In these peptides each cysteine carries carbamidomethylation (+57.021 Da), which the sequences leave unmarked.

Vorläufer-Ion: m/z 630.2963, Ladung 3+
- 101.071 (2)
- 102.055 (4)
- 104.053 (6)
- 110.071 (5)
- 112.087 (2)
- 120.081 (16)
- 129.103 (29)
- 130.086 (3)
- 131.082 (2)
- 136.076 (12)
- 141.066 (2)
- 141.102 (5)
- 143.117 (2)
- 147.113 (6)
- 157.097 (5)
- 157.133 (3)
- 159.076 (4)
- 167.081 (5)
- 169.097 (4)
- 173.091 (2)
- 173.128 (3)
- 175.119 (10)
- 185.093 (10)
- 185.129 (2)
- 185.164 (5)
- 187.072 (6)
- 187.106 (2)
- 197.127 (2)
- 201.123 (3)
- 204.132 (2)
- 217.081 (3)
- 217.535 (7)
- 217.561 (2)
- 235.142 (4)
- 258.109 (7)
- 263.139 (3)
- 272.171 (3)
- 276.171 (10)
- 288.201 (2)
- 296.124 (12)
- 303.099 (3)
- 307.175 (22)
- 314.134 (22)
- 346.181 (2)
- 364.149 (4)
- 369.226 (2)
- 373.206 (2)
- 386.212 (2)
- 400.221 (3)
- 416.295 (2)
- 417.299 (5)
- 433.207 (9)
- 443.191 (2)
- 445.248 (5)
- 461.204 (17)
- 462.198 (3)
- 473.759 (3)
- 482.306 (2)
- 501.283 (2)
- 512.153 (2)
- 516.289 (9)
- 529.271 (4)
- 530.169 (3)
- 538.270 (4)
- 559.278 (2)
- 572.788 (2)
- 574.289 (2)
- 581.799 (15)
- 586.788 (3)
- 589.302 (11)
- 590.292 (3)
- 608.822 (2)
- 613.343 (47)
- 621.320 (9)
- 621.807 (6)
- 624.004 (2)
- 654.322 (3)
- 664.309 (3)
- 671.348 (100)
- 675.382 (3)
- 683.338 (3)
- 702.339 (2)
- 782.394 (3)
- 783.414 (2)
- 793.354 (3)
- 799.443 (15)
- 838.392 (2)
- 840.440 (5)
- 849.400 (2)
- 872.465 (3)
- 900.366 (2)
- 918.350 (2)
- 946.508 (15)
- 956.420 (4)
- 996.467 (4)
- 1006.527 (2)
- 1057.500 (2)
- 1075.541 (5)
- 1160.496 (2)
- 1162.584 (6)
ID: GEAIESDDTMGGIPAVNGR
Estimated probability: 0.90
Modifications: none
Formula: C76H125N23O31S
Theoretical neutral mass: 1887.8633 Da
Intensity explained: 19%
Backbone bonds with an ion: 7 of 18
Protein match: Phosphatidylinositol 4-phosphate 5-kinase type-1 gamma (PIP5K1C, O60331)
Residues: 368-386
Organism: Homo sapiens
Residues whose order the peaks leave open: G1-E2, I4-I13, N17-G18
Peak assignments: 102.055 -> imm. E, 104.053 -> imm. M, 112.087 -> imm. R-NH3, 159.076 -> a2, 175.119 -> y1, 187.072 -> b2, 258.109 -> b3, 307.175 -> y6++, 346.181 -> y3, 445.248 -> y4, 516.289 -> y5, 613.343 -> y6, 900.366 -> b9-H2O

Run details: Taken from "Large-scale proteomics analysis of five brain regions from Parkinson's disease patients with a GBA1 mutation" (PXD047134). The sample under study is from Homo sapiens. Experimental condition: material: brain tissue; clinical group: idiopathic Parkinson's disease. The peptides come from proteins digested with trypsin. Setup: Q Exactive HF, HCD.